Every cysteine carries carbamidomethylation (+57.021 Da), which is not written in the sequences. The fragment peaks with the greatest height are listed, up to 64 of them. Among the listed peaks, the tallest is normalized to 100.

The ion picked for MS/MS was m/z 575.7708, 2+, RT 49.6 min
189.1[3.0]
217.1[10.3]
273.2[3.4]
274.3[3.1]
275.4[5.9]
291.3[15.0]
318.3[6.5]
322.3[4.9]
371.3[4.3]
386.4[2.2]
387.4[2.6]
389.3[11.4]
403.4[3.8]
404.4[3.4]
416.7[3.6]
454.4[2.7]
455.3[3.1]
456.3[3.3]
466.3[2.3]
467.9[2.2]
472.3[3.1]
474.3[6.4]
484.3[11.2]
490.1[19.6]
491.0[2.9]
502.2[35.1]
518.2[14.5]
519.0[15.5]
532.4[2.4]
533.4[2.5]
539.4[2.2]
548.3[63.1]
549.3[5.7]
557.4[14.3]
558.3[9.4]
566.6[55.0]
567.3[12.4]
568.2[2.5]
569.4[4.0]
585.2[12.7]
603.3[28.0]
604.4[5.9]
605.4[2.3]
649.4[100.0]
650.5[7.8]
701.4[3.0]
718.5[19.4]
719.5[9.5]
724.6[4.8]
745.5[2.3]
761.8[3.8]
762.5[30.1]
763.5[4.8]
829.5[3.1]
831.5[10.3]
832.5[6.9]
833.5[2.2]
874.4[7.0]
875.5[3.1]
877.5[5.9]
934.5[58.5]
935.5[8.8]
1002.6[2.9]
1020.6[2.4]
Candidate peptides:
#1 SEGDITPEFR - near certain, 99%
Modified residues: none
Chemical formula: C49H75N13O19
Monoisotopic mass: 1149.5302 Da
Mass error: -2.8 ppm
Explained intensity: 65%
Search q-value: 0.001
Protein match: DNA-directed RNA polymerase subunit beta (rpoB, Q59191)
Observed mass: 1149.527 Da
Peak identities: y5 649.4, y4 548.3, y8 934.5, precursor-H2O²⁺ 566.6, b5 502.2, y6 762.5, b6 603.3, b6-H2O 585.2, b4 389.3, b5-H2O 484.3, b2 217.1, y8 M+1 935.5, y5 M+1 650.5, b6 M+1 604.4, y7 877.5, y4 M+1 549.3, y2 322.3, y6 M+1 763.5, b4-H2O 371.3, b8 829.5, a2 189.1, y9²⁺ 532.4, y6-NH3 745.5

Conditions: Sample from Borreliella burgdorferi. Sample details: run type: fraction series; strain: B31-5A4; material: cell lysate; medium: BSK-II medium; extract: glycerol gradient 10-40% fraction; fraction: fraction 7. enzyme=trypsin. The peptide ions were fragmented by CID; the mass spectrometer was LTQ Orbitrap Velos. Fragment tolerance: 0.5 m/z.